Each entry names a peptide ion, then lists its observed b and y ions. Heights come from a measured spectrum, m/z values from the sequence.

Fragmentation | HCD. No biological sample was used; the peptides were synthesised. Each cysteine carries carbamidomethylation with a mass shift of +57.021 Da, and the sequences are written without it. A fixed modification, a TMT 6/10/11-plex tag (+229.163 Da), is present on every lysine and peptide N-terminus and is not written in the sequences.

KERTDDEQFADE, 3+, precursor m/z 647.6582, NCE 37
148.0604:36% y1
263.0874:43% y2
358.7390:2% b2(2+)
436.7896:4% b3(2+)
481.1929:1% y4
544.8268:26% b5(2+)
587.4281:1% b1
602.3403:59% b6(2+)
666.8616:48% b7(2+)
730.8909:100% b8(2+)
804.4251:24% b9(2+)
839.9437:8% b10(2+)
897.4572:9% b11(2+)

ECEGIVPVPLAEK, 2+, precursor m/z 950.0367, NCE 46
359.2128:37% b1
376.2757:24% y1
505.3183:11% y2
519.2435:23% b2
576.3555:14% y3
648.2861:41% b3
689.4395:4% y4
705.3075:100% b4
786.4922:17% y5
818.3916:36% b5
917.4600:12% b6
982.6135:1% y7

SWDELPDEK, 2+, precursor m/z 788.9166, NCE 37
317.2022:38% b1
359.2027:1% y4(2+)
376.2757:34% y1
503.2816:13% b2
505.3183:76% y2
618.3085:94% b3
620.3453:7% y3
717.3980:100% y4
747.3511:100% b4
830.4821:17% y5
860.4351:46% b5
957.4879:2% b6
959.5247:16% y6
1072.5149:20% b7
1074.5516:9% y7
1201.5575:5% b8
1260.6310:6% y8

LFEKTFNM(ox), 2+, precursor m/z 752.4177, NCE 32
166.0532:9% y1
280.0962:9% y2
343.2543:64% b1
488.8152:25% b4(2+)
490.3227:24% b2
539.3391:33% b5(2+)
612.8733:61% b6(2+)
619.3653:38% b3
669.8947:100% b7(2+)
885.4702:12% y5
976.6232:7% b4
1014.5128:10% y6
1077.6709:7% b5
1161.5812:23% y7
1224.7393:7% b6

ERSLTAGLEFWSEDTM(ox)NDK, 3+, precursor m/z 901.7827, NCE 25
359.2128:6% b1
376.2757:61% y1
491.3027:11% y2
529.3138:11% b8(2+)
592.7687:17% y8(2+)
593.8351:72% b9(2+)
605.3456:28% y3
667.3693:94% b10(2+)
685.8084:17% y9(2+)
752.3810:17% y4
759.3427:6% y10(2+)
760.4089:72% b11(2+)
803.9250:56% b12(2+)
853.4287:44% y5
868.4463:94% b13(2+)
925.9597:100% b14(2+)
968.4556:44% y6
976.4836:28% b15(2+)
1050.0013:22% b16(2+)
1097.4982:22% y7
1164.5363:33% b18(2+)
1173.0676:11% y18(2+)
1184.5303:44% y8
1186.6630:22% b9
1333.7313:17% b10
1370.6096:17% y9
1519.8107:11% b11